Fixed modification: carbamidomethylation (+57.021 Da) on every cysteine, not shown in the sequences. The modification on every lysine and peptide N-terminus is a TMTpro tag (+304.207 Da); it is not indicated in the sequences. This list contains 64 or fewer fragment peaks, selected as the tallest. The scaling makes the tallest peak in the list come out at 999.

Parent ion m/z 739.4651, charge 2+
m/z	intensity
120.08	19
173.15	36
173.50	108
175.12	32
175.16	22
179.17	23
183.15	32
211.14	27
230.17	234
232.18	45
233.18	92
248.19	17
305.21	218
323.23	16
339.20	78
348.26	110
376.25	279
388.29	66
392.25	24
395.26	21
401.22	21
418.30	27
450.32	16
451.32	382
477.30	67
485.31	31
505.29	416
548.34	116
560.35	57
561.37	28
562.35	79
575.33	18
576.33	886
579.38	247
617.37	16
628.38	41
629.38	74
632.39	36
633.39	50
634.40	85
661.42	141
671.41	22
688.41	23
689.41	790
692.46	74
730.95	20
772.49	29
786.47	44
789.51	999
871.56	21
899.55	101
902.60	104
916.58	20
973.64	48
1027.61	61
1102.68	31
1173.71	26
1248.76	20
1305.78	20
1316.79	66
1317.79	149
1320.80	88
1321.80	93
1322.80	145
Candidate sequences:
#1 AEALPLQK - 99%
Error: -0.3 ppm; Intensity explained: 75%; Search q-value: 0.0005; Source protein: Integrin subunit alpha 6 (Itga6, A0ABK0LL92); Location: 69-76; Neutral mass: 1476.916 Da; Order taken from the database: none
Peak assignments:
  183.15 internal LP-CO
  211.14 internal LP
  305.21 whole tag
  339.20 internal PLQ
  348.26 a1
  376.25 b1
  395.26 y4++
  451.32 y1
  477.30 a2
  505.29 b2
  548.34 a3
  561.37 y2-H2O
  562.35 y2-NH3
  576.33 b3
  579.38 y2
  661.42 a4
  671.41 b4-H2O
  689.41 b4
  692.46 y3
  730.95 prec-NH3++
  772.49 y4-NH3
  786.47 b5
  789.51 y4
  871.56 a6
  899.55 b6
  902.60 y5
  973.64 y6
  1027.61 b7
  1102.68 y7

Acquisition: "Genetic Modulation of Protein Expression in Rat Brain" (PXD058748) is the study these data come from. The sample was taken from Rattus norvegicus. The sample: material: whole brain. For digestion, trypsin was used. The mass spectrometer used was Orbitrap Fusion, with HCD as the fragmentation method.